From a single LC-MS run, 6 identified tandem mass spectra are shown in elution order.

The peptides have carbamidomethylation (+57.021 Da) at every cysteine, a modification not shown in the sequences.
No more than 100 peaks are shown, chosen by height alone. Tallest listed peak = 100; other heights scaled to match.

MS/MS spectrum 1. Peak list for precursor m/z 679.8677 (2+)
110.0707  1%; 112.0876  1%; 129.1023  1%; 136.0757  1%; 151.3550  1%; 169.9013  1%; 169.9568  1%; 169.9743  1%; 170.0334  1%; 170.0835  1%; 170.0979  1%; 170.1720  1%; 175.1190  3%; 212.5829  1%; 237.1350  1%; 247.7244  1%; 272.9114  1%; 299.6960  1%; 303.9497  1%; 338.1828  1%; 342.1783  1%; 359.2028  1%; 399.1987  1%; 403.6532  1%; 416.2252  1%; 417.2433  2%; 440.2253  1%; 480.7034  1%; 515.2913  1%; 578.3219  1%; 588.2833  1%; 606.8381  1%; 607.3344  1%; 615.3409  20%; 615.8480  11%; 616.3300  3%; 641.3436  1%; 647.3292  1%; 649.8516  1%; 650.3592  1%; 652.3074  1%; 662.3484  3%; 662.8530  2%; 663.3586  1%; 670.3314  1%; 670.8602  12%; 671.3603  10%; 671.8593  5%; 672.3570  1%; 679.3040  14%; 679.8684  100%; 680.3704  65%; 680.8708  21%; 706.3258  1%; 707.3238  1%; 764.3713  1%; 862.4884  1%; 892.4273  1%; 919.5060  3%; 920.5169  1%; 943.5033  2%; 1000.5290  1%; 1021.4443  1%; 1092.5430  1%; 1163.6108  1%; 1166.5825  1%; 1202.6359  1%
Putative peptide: EGPRGPHLVGPSR
Confidence in the match: 99%
Mods: none
Chemical formula: C58H95N21O17
Mass error: -0.5 ppm
Cleavages seen: 7 of 12
Organism: Mus musculus
Ions assigned: 679.8684 precursor(2+), 680.3704 precursor(2+)+i, 680.8708 precursor(2+)+2i, 615.3409 y12(2+), 670.8602 precursor-H2O(2+), 615.8480 y12(2+)+i, 671.3603 precursor-H2O(2+)+i, 671.8593 precursor-H2O(2+)+2i, 175.1190 y1, 919.5060 y9, 943.5033 b9, 440.2253 b4, 416.2252 y4, 399.1987 y4-NH3, 862.4884 y8, 920.5169 y9+i, 606.8381 y12-NH3(2+), 1000.5290 b10, 672.3570 precursor-H2O(2+)+3i, 515.2913 y5, 578.3219 y11-NH3(2+), 607.3344 y12-NH3(2+)+i, 112.0876 imm. R-NH3, 359.2028 y3, 342.1783 y3-NH3, 110.0707 imm. H

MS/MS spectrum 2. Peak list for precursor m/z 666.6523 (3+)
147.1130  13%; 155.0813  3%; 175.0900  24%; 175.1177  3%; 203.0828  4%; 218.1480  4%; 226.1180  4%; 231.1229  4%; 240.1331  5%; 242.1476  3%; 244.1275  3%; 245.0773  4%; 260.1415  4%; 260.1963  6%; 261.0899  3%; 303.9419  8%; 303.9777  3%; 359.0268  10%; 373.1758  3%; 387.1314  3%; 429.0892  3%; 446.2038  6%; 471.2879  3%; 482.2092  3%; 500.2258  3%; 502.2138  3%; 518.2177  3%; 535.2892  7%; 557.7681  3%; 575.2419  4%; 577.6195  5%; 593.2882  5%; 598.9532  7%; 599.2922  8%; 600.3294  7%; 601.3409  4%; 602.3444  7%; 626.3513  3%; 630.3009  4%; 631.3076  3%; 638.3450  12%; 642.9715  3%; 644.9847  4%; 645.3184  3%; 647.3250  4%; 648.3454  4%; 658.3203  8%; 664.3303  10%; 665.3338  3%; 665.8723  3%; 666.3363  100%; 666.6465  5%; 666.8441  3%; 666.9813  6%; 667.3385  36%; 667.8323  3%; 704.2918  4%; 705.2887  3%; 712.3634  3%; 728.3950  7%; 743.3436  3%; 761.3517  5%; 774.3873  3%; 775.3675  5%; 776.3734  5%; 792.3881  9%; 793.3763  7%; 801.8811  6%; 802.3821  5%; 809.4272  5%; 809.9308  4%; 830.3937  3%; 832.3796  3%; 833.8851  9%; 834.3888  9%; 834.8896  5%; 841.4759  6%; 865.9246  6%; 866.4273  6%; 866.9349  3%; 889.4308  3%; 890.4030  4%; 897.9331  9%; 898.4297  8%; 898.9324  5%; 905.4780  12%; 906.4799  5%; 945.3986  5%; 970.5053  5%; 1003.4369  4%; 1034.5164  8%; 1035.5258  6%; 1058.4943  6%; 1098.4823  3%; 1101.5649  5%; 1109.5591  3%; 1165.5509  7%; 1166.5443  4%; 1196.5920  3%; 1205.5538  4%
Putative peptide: AMKDEEKMELQEM[Oxidation]QLK via the M+1 peak
Confidence in the match: 90%
Mods: oxidation on M13
Chemical formula: C82H141N21O30S3
Cleavages seen: 13 of 15
Ions assigned: 175.0900 a2, 147.1130 y1, 905.4780 y7, 664.3303 y5, 792.3881 y6, 834.3888 y13(2+)+i, 833.8851 y13(2+), 897.9331 y14(2+), 599.2922 y14(3+)+i, 898.4297 y14(2+)+i, 1034.5164 y8, 1165.5509 y9, 535.2892 y4, 728.3950 y6-CH4SO, 598.9532 y14(3+), 600.3294 y5-CH4SO, 841.4759 y7-CH4SO, 801.8811 y13-CH4SO(2+), 260.1963 y2, 446.2038 b4, 1035.5258 y8+i, 834.8896 y13(2+)+2i, 898.9324 y14(2+)+2i, 775.3675 y6-NH3, 776.3734 y6-NH3+i, 802.3821 y13-CH4SO(2+)+i, 906.4799 y7+i, 945.3986 b8-H2O, 704.2918 b6, 575.2419 b5, 647.3250 y10(2+), 644.9847 precursor-CH4SO(3+), 1166.5443 y9+i, 203.0828 b2, 1205.5538 b10, 832.3796 b7, 665.3338 y5+i, 502.2138 int(KDEE), 889.4308 y14-NH3(2+), 645.3184 precursor-CH4SO(3+)+i, 471.2879 y4-CH4SO, 482.2092 b8(2+), 705.2887 b6+i, 774.3873 y6-H2O

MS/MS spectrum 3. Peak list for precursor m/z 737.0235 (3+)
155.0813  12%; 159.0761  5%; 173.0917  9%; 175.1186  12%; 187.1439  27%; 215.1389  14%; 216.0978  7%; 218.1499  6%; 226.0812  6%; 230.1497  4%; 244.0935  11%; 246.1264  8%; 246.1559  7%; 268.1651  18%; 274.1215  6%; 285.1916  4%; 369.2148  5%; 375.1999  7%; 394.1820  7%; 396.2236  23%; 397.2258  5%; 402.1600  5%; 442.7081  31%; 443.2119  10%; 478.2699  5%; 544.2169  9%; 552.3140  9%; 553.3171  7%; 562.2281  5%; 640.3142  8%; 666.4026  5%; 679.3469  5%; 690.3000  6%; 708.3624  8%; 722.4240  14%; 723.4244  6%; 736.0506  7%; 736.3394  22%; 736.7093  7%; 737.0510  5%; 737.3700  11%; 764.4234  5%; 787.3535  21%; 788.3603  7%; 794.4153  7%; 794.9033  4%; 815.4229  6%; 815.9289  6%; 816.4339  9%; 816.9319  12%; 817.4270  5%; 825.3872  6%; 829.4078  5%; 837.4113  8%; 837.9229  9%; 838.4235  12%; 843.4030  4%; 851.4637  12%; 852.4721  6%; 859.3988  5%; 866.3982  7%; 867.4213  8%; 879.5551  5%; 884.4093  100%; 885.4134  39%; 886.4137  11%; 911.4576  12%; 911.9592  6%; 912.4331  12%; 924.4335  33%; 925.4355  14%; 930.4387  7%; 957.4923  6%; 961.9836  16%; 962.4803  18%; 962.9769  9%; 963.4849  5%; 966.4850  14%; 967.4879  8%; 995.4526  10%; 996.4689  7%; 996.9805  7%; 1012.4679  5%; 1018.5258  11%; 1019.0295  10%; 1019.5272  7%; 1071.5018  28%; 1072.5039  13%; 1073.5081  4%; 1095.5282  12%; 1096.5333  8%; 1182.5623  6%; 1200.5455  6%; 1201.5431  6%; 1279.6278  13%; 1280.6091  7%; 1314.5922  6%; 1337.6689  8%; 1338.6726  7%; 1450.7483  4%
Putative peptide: CTAGATPLASPGLQPPAEDEAR
Confidence in the match: 99%
Mods: only the fixed ones
Chemical formula: C92H149N27O34S
Mass error: +0.3 ppm
Cleavages seen: 11 of 21
Organism: Mus musculus
Ions assigned: 884.4093 y8, 885.4134 y8+i, 442.7081 y8(2+), 396.2236 int(PGLQ), 787.3535 y7, 268.1651 int(PGL), 1279.6278 y12, 912.4331 b10-H2O, 175.1186 y1, 816.9319 y16-H2O(2+)+3i, 886.4137 y8+2i, 995.4526 y9-NH3, 443.2119 y8(2+)+i, 544.2169 b6-H2O, 816.4339 y16-H2O(2+)+2i, 640.3142 y12(2+), 788.3603 y7+i, 246.1559 y2, 375.1999 y3, 866.3982 y8-H2O, 930.4387 b10, 394.1820 y7(2+), 1182.5623 y11, 815.4229 y16-H2O(2+), 690.3000 y6, 815.9289 y16-H2O(2+)+i, 825.3872 b9-H2O, 369.2148 int(PLAS), 397.2258 int(PGLQ)+i, 1012.4679 y9, 562.2281 b6, 843.4030 b9
Apparently also in the isolation window: ATLTFSHLNKEDEGLYTIR, 3+, precursor 736.71. Ions: 173.0917 b2, 552.3140 y4, 851.4637 y7, 966.4850 y8, 1095.5282 y9, 1337.6689 y11, 1450.7483 y12

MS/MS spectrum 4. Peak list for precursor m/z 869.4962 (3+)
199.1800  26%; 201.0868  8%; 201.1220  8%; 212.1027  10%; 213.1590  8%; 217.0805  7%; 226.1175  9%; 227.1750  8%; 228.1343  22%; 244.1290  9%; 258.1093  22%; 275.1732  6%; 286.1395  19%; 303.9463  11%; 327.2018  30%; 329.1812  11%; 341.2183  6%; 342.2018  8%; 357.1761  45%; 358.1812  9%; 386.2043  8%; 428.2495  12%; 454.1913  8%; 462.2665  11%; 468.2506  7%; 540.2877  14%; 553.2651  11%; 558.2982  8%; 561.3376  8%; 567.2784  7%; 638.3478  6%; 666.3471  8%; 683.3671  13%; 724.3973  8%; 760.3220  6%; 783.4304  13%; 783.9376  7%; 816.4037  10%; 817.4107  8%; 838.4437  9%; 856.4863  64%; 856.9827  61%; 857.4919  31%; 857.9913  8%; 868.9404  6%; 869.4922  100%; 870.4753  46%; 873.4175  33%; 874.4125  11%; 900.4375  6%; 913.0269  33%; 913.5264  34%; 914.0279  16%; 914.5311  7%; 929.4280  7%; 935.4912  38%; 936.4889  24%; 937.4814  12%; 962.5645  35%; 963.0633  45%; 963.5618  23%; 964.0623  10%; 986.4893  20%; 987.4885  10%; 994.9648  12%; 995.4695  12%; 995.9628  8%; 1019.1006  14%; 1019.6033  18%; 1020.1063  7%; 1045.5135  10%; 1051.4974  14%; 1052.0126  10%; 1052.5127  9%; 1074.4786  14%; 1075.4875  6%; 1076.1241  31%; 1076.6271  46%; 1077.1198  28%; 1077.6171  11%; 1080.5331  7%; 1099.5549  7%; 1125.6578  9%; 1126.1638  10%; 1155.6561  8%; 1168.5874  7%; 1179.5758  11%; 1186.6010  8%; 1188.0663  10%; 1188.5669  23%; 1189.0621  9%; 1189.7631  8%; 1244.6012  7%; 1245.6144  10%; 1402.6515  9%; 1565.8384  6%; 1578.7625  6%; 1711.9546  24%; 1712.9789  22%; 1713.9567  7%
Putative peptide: VGEAVNLVIPFQGKPRPELTWKK
Confidence in the match: 90%
Mods: none
Chemical formula: C122H196N32O31
Mass error: -2.9 ppm
Cleavages seen: 7 of 22
Organism: Mus musculus
Ions assigned: 869.4922 precursor(3+), 856.4863 y14(2+), 856.9827 y14(2+)+i, 1076.6271 y18(2+)+i, 357.1761 b4, 963.0633 y16(2+)+i, 962.5645 y16(2+), 913.5264 y15(2+)+i, 913.0269 y15(2+), 1076.1241 y18(2+), 857.4919 y14(2+)+2i, 327.2018 int(VNL), 1077.1198 y18(2+)+2i, 1711.9546 y14, 963.5618 y16(2+)+2i, 258.1093 int(GEA), 286.1395 b3, 1019.6033 y17(2+)+i, 914.0279 y15(2+)+2i, 1019.1006 y17(2+), 683.3671 b7, 329.1812 a4, 1077.6171 y18(2+)+3i, 553.2651 b6-NH3, 964.0623 y16(2+)+3i, 1126.1638 y19(2+)+i, 358.1812 b4+i, 1125.6578 y19(2+), 857.9913 y14(2+)+3i, 666.3471 b7-NH3, 1020.1063 y17(2+)+2i, 914.5311 y15(2+)+3i

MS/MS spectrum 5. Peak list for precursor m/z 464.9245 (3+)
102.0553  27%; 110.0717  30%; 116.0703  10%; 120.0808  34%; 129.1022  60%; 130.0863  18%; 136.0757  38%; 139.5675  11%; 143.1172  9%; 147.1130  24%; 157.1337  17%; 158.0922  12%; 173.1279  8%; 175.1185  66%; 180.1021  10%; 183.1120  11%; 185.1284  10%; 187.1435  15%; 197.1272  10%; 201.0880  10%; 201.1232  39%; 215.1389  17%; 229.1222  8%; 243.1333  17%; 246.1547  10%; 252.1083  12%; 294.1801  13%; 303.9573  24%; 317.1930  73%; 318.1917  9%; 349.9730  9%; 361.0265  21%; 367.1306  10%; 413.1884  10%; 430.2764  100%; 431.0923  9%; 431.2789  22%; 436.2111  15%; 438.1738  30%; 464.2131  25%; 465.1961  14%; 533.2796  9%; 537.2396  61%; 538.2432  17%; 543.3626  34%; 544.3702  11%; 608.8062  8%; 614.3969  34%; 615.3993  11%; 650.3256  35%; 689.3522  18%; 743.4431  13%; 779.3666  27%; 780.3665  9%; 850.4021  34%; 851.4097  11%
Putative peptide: NHDAVLEALLAAR
Confidence in the match: 99%
Mods: none
Chemical formula: C60H101N19O19
Mass error: -0.3 ppm
Cleavages seen: 11 of 12
Organism: Mus musculus
Ions assigned: 430.2764 y4, 317.1930 y3, 175.1185 y1, 537.2396 b5, 650.3256 b6, 850.4021 b8, 543.3626 y5, 614.3969 y6, 438.1738 b4, 110.0717 imm. H, 779.3666 b7, 102.0553 imm. E, 431.2789 y4+i, 157.1337 int(AL-CO), 243.1333 int(LE), 215.1389 int(LE-CO), 538.2432 b5+i, 743.4431 y7, 158.0922 y1-NH3, 252.1083 b2, 851.4097 b8+i, 615.3993 y6+i, 544.3702 y5+i, 367.1306 b3, 246.1547 y2, 185.1284 int(AL), 201.0880 int(EA), 780.3665 b7+i

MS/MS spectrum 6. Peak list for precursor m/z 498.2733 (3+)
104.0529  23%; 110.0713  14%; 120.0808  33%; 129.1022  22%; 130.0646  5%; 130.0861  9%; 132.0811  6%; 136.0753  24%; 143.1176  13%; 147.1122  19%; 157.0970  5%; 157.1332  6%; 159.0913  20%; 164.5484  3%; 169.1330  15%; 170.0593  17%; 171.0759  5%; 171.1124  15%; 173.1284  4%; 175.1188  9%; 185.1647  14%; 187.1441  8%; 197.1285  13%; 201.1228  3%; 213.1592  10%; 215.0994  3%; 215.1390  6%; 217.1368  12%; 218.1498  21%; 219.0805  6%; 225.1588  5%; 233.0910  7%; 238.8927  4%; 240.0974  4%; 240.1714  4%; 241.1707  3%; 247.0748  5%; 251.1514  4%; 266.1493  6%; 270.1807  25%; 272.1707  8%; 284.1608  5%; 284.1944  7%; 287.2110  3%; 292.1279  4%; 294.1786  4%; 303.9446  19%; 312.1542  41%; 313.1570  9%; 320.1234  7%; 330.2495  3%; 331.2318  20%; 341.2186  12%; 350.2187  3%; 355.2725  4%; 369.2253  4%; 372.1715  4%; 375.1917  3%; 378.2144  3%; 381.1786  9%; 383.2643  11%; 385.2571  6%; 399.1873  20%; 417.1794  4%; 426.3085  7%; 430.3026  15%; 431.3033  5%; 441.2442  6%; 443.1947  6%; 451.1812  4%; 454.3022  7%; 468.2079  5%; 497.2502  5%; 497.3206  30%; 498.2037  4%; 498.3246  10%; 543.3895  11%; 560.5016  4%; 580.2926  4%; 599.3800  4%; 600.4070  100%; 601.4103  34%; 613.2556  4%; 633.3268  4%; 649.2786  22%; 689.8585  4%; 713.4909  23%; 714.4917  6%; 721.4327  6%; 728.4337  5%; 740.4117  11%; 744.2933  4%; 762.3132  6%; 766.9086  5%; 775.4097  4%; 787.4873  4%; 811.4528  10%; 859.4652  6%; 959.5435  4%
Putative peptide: YSSPVDMLGIVLAK
Confidence in the match: 99%
Mods: none
Chemical formula: C68H113N15O20S
Mass error: -1.8 ppm
Cleavages seen: 9 of 13
Organism: Mus musculus
Ions assigned: 600.4070 y6, 312.1542 int(PVD), 601.4103 y6+i, 270.1807 int(GIV), 136.0753 imm. Y, 104.0529 imm. M, 713.4909 y7, 649.2786 b6, 129.1022 y1-H2O, 218.1498 y2, 399.1873 int(SPVD), 331.2318 y3, 147.1122 y1, 430.3026 y4, 383.2643 int(LGIV), 543.3895 y5, 130.0861 y1-NH3, 313.1570 int(PVD)+i, 320.1234 b3-H2O, 233.0910 b2-H2O, 284.1944 int(LGI), 714.4917 y7+i, 762.3132 b7-H2O, 266.1493 int(SPV-H2O), 443.1947 int(PVDM), 431.3033 y4+i, 284.1608 int(SPV), 959.5435 y9, 417.1794 b4-H2O, 201.1228 y2-NH3

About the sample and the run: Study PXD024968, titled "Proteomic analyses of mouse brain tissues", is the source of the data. Organism: Mus musculus. Cleaved with trypsin. The peptide ions were fragmented by HCD; the mass spectrometer was Q Exactive HF.